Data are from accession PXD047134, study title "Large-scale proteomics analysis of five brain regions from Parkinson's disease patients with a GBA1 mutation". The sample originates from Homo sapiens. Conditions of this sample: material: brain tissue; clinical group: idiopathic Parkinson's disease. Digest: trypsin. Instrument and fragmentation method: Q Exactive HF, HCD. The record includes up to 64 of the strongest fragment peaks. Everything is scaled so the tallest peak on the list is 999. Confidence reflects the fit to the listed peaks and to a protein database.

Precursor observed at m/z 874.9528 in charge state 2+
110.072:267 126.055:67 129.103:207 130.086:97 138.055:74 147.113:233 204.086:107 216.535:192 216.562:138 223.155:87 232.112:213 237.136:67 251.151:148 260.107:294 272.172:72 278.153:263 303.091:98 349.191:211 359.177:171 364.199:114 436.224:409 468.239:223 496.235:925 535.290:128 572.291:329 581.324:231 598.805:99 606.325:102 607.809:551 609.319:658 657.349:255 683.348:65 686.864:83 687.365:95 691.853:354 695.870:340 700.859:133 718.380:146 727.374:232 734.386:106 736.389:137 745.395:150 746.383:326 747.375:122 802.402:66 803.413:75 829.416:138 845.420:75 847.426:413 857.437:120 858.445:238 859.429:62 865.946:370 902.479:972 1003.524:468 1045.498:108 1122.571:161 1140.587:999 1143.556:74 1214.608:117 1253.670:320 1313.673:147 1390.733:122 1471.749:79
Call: C[Carbamidomethyl]VVHIHTPAGAAVSAMK
Certainty: 99%
Modified residues: carbamidomethylation on C1
Calculated monoisotopic mass: 1747.8862 Da
Share of listed intensity explained: 87%
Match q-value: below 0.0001
From protein: Alpha-adducin (ADD1, P35611)
Location: 236-252
Organism: Homo sapiens
Ion assignments:
m/z 110.07: immonium H
m/z 129.10: y1-H2O
m/z 130.09: y1-NH3
m/z 147.11: y1
m/z 223.16: int. HI-CO
m/z 232.11: a2
m/z 237.14: int. VH
m/z 251.15: int. HI
m/z 260.11: b2
m/z 278.15: y2
m/z 349.19: y3
m/z 359.18: b3
m/z 436.22: y4
m/z 468.24: a4
m/z 496.24: b4
m/z 535.29: y5
m/z 572.29: b11(2+)
m/z 581.32: a5
m/z 598.81: b12-H2O(2+)
m/z 606.33: y6
m/z 607.81: b12(2+)
m/z 609.32: b5
m/z 657.35: b13(2+)
m/z 686.86: y14-H2O(2+)
m/z 687.37: y14-H2O(2+) iso1
m/z 691.85: b14-H2O(2+)
m/z 695.87: y14(2+)
m/z 700.86: b14(2+)
m/z 718.38: a6
m/z 727.37: b15-H2O(2+)
m/z 734.39: y8
m/z 736.39: b15(2+)
m/z 745.40: y15(2+)
m/z 746.38: b6
m/z 829.42: b7-H2O
m/z 847.43: b7
m/z 865.95: precursor-H2O(2+)
m/z 902.48: y10
m/z 1003.52: y11
m/z 1122.57: y12-H2O
m/z 1140.59: y12
m/z 1214.61: b12
m/z 1253.67: y13
m/z 1313.67: b13
m/z 1390.73: y14
m/z 1471.75: b15